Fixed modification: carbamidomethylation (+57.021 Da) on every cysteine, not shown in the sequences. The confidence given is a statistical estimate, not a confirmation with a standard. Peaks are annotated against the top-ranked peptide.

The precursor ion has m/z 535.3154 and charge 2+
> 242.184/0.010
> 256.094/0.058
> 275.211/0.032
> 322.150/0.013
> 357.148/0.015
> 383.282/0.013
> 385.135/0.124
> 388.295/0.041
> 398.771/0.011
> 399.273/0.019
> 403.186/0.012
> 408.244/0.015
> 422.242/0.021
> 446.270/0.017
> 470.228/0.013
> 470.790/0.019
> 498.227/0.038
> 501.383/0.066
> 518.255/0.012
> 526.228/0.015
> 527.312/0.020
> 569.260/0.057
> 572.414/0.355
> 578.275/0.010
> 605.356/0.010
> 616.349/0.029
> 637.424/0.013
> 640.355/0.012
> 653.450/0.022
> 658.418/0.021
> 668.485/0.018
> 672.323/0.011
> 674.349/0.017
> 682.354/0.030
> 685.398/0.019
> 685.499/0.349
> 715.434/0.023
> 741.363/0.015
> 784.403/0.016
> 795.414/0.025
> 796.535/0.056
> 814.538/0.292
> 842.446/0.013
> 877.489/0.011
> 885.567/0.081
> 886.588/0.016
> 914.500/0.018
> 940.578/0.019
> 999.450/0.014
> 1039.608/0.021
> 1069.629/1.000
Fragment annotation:
275.211,y2 +KK
388.295,y3 +L
501.383,y4 +L
572.414,y5 +A
685.499,y6 +I
814.538,y7 +E
885.567,y8 +A
256.094,b3 +SN[-17.0265]A
385.135,b4 +E
498.227,b5 +I
569.260,b6 +A
682.354,b7 +L
795.414,b8 +L
796.535,y7-H2O
398.771,y7-H2O++
470.228,a5
1069.629,precursor
Interpretation: SN[-17.0265]AEIALLKK
Match confidence: 0.75
Not ruled out: none
Observed mass: 1068.616 Da

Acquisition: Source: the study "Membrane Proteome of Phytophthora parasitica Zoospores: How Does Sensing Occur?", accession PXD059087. The sample is from Phytophthora nicotianae. Sample details: material: zoospore flagella membrane fraction; time: zoospore stage; medium: V8 liquid medium, then 2% water agar for 7 days, zoospores released in water; extract: membrane-enriched (Mem-PER), SDS-PAGE gel band in-gel tryptic digest. Proteins were proteolysed with trypsin. The data come from timsTOF Pro.